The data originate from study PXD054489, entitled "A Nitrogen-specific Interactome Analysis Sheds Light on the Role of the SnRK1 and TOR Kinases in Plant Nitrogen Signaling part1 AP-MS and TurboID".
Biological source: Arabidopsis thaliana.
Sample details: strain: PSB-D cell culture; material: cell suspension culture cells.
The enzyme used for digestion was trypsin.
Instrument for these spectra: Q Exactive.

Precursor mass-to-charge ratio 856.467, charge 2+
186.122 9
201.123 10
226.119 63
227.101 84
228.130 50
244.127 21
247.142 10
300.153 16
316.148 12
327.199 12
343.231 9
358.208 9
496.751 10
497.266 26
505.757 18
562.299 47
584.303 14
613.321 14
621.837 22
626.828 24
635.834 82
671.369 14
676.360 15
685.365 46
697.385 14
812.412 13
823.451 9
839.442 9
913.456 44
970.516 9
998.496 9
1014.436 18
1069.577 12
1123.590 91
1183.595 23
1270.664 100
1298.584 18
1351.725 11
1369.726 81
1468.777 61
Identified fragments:
- b12, 1270.664
- b11, 1123.590
- y2-NH3, 227.101
- b12²⁺, 635.834
- b13, 1369.726
- b14, 1468.777
- b11²⁺, 562.299
- b13²⁺, 685.365
- b9, 913.456
- b5, 497.266
- b12-H2O²⁺, 626.828
- y2, 244.127
- b10²⁺, 505.757
- b13-H2O²⁺, 676.360
- b7, 697.385
- b6, 584.303
- b8, 812.412
- int SLD, 316.148
- int VVQ, 327.199
- b13-H2O, 1351.725
- b10-H2O²⁺, 496.751
- int SL, 201.123
- int FV, 247.142
- int PLF, 358.208
- int GK, 186.122
- y9-NH3, 998.496
Call: DGKPVSLDTPLFVVQP (confidence 99%)
Modified residues: none; Monoisotopic mass: 1710.9192 Da; Explained intensity: 75%; Specificity: one end was not made by the enzyme; Residues whose order the peaks leave open: D1-V5, Q15-P16